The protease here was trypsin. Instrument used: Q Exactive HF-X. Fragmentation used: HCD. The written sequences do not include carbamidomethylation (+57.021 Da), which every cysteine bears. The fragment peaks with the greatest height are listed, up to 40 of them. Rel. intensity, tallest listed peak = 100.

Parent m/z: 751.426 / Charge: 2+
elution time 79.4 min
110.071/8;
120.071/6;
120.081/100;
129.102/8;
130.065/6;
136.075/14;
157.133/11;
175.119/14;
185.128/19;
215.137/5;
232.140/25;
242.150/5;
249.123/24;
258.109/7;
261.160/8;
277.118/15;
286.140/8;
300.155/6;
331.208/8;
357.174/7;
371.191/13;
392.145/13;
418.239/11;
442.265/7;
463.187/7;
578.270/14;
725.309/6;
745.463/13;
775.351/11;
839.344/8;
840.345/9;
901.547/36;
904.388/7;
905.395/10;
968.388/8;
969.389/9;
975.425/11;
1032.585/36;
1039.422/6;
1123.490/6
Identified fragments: a2 (157.133), y1 (175.119), b2 (185.128), y2 (232.140), int. AAD (258.109), int. ADV (286.140), y3 (331.208), int. AADV (357.174), b4 (371.191), y9 (901.547), y10 (1032.585)
Putative peptide: LAADVMGVTTVIVGR
Posterior probability: 99%
Modified residues: none
Cleavages seen: 7 of 14
Measured neutral mass: 1500.837 Da